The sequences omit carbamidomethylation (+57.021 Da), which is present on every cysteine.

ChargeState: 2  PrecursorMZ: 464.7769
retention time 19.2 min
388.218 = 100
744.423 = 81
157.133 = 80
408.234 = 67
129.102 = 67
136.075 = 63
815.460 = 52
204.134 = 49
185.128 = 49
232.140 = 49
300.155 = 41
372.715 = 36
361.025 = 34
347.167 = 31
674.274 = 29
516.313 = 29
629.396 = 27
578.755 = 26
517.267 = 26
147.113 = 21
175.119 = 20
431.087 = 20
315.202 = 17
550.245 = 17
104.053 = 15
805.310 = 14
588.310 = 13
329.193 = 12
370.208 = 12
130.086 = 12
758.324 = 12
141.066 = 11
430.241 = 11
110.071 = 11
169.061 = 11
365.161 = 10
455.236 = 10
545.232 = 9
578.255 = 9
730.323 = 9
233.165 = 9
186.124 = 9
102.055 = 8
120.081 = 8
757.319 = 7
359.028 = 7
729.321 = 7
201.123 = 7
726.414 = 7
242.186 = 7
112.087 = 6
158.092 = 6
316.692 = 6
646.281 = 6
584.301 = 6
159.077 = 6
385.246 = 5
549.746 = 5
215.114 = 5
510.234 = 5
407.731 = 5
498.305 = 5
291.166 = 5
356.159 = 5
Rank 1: LADLKPSGK, 99%
Modifications: none
Calculated monoisotopic mass: 927.5389 Da
Error: +0.3 ppm
Share of listed intensity explained: 57%
Bond coverage: 8 of 8
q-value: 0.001
Order taken from the database: none
Identified fragments: 129.102: y1-H2O, 130.086: y1-NH3, 147.113: y1, 157.133: a2, 185.128: b2, 186.124: y2-H2O, 204.134: y2, 242.186: int LK, 291.166: y3, 300.155: b3, 315.202: y6²⁺, 370.208: y4-H2O, 372.715: y7²⁺, 388.218: y4, 408.234: y8²⁺, 498.305: y5-H2O, 516.313: y5, 629.396: y6, 726.414: y7-H2O, 744.423: y7, 815.460: y8

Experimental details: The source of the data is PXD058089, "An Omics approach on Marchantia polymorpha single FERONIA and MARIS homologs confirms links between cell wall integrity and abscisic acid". Species: Marchantia polymorpha. Experimental condition: run type: fraction series; material: thallus with rhizoids; pooled conditions: Tak-1, Tak-2, Mpfer-1, Mpmri-1; extract: strong cation exchange fractionation; fraction: SCX fraction 7. Protein cleavage by trypsin. These are HCD spectra acquired on Q Exactive Plus.